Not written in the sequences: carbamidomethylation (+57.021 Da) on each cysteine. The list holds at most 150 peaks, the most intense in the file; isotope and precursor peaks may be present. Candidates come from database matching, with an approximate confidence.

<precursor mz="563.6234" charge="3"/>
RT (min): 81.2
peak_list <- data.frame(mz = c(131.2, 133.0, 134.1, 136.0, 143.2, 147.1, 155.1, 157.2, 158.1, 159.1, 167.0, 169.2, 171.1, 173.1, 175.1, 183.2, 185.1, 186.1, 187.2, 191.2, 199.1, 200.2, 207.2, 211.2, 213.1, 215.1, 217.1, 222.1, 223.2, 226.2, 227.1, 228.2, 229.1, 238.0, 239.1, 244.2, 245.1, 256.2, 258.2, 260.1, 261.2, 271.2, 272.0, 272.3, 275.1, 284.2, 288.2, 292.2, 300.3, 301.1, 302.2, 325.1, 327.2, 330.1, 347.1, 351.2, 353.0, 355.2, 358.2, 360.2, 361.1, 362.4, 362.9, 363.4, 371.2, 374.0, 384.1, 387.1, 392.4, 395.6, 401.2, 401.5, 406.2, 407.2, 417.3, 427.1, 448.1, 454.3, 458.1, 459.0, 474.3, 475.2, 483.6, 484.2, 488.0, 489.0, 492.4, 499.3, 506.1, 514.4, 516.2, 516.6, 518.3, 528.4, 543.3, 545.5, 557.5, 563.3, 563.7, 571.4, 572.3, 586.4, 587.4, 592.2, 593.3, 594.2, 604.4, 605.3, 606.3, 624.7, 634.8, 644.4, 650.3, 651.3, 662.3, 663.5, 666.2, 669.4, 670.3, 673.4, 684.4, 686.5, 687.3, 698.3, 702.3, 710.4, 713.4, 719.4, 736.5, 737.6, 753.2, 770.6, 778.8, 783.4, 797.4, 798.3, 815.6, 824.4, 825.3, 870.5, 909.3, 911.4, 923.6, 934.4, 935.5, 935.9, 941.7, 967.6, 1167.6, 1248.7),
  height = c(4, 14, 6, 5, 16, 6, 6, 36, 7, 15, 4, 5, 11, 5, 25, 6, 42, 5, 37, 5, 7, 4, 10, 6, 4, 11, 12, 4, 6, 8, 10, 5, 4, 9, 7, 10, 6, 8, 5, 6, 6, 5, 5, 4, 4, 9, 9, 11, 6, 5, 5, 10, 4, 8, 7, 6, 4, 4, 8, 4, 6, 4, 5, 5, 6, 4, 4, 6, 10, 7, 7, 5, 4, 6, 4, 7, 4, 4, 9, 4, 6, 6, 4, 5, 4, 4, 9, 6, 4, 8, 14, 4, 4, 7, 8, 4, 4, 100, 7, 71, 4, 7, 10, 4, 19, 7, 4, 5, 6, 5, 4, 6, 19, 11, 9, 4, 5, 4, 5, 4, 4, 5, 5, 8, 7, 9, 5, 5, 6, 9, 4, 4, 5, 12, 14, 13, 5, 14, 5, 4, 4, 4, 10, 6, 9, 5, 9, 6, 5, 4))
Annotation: 571.4 (y5), 187.2 (a2), 157.2 (y1-H2O), 175.1 (y1), 215.1 (b2), 662.3 (b6), 288.2 (y2), 458.1 (b4), 330.1 (b3), 395.6 (b8 2+), 401.2 (y3), 670.3 (y6), 572.3 (y5 iso1), 663.5 (b6 iso1)
Top hit: TLDQGM(+15.99)AGDNVGILIR [99%]
PTMs: oxidation on M6; Formula: C70H121N21O25S; Monoisotopic mass: 1687.8563 Da; Explained intensity: 19%; Backbone bonds with an ion: 10 of 15; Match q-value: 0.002; Protein's organism: Prymnesium parvum; Neutral mass: 1687.848 Da

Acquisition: In terms of species, the sample is from Prymnesium parvum. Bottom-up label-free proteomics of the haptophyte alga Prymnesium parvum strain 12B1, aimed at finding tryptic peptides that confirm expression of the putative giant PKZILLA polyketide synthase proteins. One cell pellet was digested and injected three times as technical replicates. The sample: strain: 12B1; material: lyophilized cell pellet; extract: tryptic peptides (urea/SDS lysate). Digestion of the proteins employed trypsin. Measured on Orbitrap Fusion (HCD). Expect fragment mass errors of up to 0.5 m/z.